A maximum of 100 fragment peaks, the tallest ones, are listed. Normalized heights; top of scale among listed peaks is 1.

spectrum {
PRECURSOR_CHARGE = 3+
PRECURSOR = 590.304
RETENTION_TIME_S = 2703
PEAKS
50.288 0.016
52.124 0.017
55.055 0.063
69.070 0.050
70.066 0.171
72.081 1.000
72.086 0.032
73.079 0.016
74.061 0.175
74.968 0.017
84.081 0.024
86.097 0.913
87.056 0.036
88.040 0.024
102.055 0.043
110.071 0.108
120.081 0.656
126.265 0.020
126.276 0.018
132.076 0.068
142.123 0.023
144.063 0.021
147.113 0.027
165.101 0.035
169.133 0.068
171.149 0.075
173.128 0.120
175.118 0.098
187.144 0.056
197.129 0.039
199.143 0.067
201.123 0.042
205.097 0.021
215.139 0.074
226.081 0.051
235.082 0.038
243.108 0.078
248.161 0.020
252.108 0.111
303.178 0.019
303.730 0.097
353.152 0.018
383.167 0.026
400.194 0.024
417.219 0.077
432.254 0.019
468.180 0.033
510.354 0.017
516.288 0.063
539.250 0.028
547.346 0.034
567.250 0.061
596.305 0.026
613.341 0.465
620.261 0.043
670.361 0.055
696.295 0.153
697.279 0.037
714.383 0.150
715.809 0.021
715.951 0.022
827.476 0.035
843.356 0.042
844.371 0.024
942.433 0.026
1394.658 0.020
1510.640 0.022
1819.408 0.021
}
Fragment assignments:
ion	m/z
P immonium	70.07
V immonium	72.08
T immonium	74.06
L/I immonium	86.10
a1+	87.06
D immonium	88.04
E immonium	102.06
H immonium	110.07
F immonium	120.08
PV-CO internal	169.13
y1+	175.12
IT-CO internal	187.14
PV internal	197.13
IT internal	215.14
b4-NH3++	226.08
b2-NH3+	235.08
NQ internal	243.11
b2+	252.11
y2+	303.18
b3+	353.15
y3-NH3+	400.19
y3+	417.22
b4+	468.18
y4+	516.29
b5+	567.25
y5-NH3+	596.31
y5+	613.34
b6+	696.30
y6+	714.38
y7+	827.48
b7+	843.36
b8+	942.43
Plausible peptides:
1. NHTDVEFVITPVNQR: 0.99
PTMs: none
Elemental formula: C77H121N23O25
Calculated mass: 1767.8904 Da
Intensity explained: 79%
Cleavages seen: 13 of 14
Order not fixed by the main ion series: N1-H2

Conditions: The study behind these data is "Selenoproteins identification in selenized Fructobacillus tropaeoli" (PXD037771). Sampled organism(s): Fructobacillus tropaeoli. The sample: strain: CRL 2034; material: cell-free extract; medium: MRSf; time: 24 h growth; extract: size-exclusion chromatography selenium peak fraction, trypsin digest. Protease for the digest: trypsin. Which instrument and fragmentation? Q Exactive HF and HCD.